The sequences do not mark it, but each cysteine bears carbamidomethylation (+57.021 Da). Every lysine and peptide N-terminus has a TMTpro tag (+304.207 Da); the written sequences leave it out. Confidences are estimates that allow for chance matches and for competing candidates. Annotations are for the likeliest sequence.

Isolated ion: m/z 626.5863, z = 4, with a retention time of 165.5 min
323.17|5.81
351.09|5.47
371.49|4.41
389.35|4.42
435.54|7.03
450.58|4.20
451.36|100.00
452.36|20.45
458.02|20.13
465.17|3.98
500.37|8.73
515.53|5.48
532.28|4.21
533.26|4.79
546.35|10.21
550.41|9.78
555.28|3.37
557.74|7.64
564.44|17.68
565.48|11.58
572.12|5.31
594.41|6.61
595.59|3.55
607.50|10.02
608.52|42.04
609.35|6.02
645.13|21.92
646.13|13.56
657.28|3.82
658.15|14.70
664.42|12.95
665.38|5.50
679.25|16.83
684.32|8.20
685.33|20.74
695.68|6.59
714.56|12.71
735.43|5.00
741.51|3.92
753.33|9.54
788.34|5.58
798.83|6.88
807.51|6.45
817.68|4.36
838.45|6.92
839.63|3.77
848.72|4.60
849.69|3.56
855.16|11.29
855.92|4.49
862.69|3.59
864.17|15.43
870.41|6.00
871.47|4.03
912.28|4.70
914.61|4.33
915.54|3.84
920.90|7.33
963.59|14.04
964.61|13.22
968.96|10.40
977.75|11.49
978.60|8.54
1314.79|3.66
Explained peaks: 451.36 -> y1; 550.41 -> y2; 607.50 -> y3; 664.42 -> y4; 389.35 -> y5^2; 645.13 -> y10^2; 695.68 -> y11^2; 753.33 -> y12^2; 817.68 -> y13^2; 555.28 -> b2; 684.32 -> b3; 741.51 -> b4; 870.41 -> b5; 500.37 -> b6^2; 608.52 -> b8^2; 807.51 -> b12^2; 864.17 -> b13^2; 977.75 -> b16^2; 855.16 -> b13-H2O^2; 452.36 -> y1+i; 665.38 -> y4+i; 871.47 -> b5+i
Best hit: SYEGEEDTPMGLLLGGVK (firm)
Calculated monoisotopic mass: 2502.3173 Da
Mass error: -0.5 ppm
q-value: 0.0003
Protein's organism: Homo sapiens
Observed mass: 2502.316 Da
Stretches of unproven order: S1-Y2, P9-L12

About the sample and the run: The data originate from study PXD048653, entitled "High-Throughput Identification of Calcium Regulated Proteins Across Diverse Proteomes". The sample analysed here came from Homo sapiens. The digest was prepared with trypsin. The instrument in this experiment was Orbitrap Eclipse; ions were fragmented by CID. Fragment m/z values are accurate only to about 0.5.